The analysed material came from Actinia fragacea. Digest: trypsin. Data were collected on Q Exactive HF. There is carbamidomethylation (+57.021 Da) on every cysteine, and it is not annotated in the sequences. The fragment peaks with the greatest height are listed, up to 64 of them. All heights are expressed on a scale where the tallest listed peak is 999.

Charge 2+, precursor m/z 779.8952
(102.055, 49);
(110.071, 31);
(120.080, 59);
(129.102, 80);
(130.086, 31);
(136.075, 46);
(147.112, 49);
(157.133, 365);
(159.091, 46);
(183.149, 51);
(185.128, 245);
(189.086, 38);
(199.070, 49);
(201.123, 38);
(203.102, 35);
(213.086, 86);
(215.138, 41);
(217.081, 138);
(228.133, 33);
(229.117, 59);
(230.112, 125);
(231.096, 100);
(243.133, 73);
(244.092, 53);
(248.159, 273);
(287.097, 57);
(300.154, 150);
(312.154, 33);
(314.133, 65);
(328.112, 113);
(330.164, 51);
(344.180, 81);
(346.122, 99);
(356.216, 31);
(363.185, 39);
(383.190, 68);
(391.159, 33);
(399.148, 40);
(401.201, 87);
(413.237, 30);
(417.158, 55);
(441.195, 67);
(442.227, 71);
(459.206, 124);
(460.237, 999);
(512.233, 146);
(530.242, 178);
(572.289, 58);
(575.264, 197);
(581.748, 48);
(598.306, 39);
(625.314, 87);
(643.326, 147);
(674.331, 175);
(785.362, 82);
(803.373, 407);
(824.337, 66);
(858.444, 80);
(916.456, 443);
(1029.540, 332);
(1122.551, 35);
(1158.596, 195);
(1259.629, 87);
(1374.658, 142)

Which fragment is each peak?
147.112 -> y1 +K; 248.159 -> y2 +T; 363.185 -> y3 +D; 460.237 -> y4 +P; 575.264 -> y5 +D; 674.331 -> y6 +V; 803.373 -> y7 +E; 916.456 -> y8 +I; 1029.540 -> y9 +L; 1259.629 -> y11 +TE; 1374.658 -> y12 +D; 185.128 -> b2 +AL; 300.154 -> b3 +D; 401.201 -> b4 +T; 530.242 -> b5 +E; 643.326 -> b6 +L; 129.102 -> y1-H2O; 130.086 -> y1-NH3; 442.227 -> y4-H2O; 785.362 -> y7-H2O; 383.190 -> b4-H2O; 512.233 -> b5-H2O; 625.314 -> b6-H2O; 157.133 -> a2; 189.086 -> internal-DT-CO; 199.070 -> internal-DT-H2O; 201.123 -> internal-LD-CO; 203.102 -> internal-TE-CO; 213.086 -> internal-DP; 215.138 -> internal-EL-CO; 217.081 -> internal-DT; 229.117 -> internal-LD; 231.096 -> internal-TE; 243.133 -> internal-EL; 312.154 -> internal-VDP; 314.133 -> internal-PDT; 328.112 -> internal-DPD; 330.164 -> internal-LDT; 344.180 -> internal-TEL; 346.122 -> internal-DTE; 356.216 -> internal-ELI; 441.195 -> internal-EVDP; 459.206 -> internal-LDTE; 102.055 -> imm(E)

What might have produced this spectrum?
ALDTELIEVDPDTK (prob. 0.99)

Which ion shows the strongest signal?
The peak at m/z 460.237 is assigned to y4, which represents the last 4 residues (PDTK), charge 1+.